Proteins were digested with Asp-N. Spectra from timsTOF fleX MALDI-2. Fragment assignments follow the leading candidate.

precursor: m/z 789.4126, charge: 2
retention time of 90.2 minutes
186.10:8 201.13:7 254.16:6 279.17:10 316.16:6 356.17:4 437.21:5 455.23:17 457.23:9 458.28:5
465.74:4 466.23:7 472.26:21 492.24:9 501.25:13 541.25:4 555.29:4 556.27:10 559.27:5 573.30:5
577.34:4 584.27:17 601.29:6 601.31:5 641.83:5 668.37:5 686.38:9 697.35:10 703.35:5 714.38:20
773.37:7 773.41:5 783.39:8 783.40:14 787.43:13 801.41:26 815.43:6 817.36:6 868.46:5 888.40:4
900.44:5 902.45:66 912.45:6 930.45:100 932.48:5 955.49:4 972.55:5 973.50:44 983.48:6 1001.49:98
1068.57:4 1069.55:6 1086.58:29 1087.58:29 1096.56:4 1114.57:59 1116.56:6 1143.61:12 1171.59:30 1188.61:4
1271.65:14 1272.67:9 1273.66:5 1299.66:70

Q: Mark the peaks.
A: 279.17 y2, 577.34 y5, 316.16 b3, 472.26 b4, 601.29 b5, 714.38 b6, 801.41 b7, 930.45 b8, 1001.49 b9, 501.25 b9++, 1114.57 b10, 1171.59 b11, 1299.66 b12, 455.23 b4-NH3, 584.27 b5-NH3, 697.35 b6-NH3, 783.40 b7-H2O, 912.45 b8-H2O, 983.48 b9-H2O, 492.24 b9-H2O++, 1096.56 b10-H2O, 573.30 a5, 686.38 a6, 773.41 a7, 902.45 a8, 973.50 a9, 1086.58 a10, 1087.58 a10 isotope

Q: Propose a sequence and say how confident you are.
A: DLSRELSEALGQIF
How sure: very high, 99%